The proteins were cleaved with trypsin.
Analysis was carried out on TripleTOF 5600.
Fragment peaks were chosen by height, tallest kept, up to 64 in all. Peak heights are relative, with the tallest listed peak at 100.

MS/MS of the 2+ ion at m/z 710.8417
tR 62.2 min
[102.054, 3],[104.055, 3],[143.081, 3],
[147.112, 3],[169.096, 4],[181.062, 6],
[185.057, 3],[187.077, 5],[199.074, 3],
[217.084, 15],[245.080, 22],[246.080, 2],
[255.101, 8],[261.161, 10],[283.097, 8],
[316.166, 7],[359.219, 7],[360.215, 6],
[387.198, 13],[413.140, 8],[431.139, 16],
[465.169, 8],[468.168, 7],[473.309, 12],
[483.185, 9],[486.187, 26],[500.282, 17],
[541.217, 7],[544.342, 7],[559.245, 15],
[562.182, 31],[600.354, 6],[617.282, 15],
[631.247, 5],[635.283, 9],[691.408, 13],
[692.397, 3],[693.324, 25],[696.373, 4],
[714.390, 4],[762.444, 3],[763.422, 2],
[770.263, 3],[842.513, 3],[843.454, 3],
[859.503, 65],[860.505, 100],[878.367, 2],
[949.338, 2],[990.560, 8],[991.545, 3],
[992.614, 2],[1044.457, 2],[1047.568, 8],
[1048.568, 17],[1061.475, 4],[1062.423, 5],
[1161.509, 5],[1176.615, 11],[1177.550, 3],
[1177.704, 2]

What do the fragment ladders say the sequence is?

In neutral form, the 2+ precursor at m/z 710.8417 has a mass of 1419.669 Da.

Starting from water plus a proton (19.018), the y series reads from the C-terminus:
y1 147.112: +128.094 = K
y2 261.161: +114.049 = N
y4 473.309: +212.148 = a gap that fits L/I + V (order open)
y5 544.342: +71.033 = A
y6 691.408: +147.066 = F
y7 762.444: +71.036 = A
y8 859.503: +97.059 = P
y9 990.560: +131.057 = M
y10 1047.568: +57.008 = G
y11 1176.615: +129.047 = E
From the final y ion to the whole peptide (MH+): 244.06 = a gap that fits D + E (order open)

b series read N-terminus first; origin at a proton (1.007):
b2 245.080: +244.073 = a gap that fits D + E, or M(+15.99) + P (order open)
b4 431.139: +186.059 = a gap that fits A + D, or E + G (order open)
b5 562.182: +131.043 = M
b? 1061.475: +499.293 = unidentified residues
From the last b ion up to MH+ less water: 341.19 = unidentified residues

Joining the ladders at b 1061.475 and y 473.309: 113.10 = L/I
Joining the ladders at b 1061.475 and y 261.161: 99.05 = V

Sequence with mass gaps: [244.073 Da]EGMPAFALVNK. L stands for leucine or isoleucine, which have the same mass.

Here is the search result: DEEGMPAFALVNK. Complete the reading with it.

244.073 Da is DE, whose residues add up to 244.070.
Its calculated mass is 1419.670 Da, and the precursor gives 1419.669.

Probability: 0.99
Matched peaks:
  102.054 E immonium
  104.055 M immonium
  147.112 y_1
  217.084 a_2
  245.080 b_2
  261.161 y_2
  316.166 int. PAF
  431.139 b_4
  473.309 y_4
  544.342 y_5
  562.182 b_5
  691.408 y_6
  762.444 y_7
  859.503 y_8
  990.560 y_9
  1047.568 y_10
  1061.475 b_10
  1176.615 y_11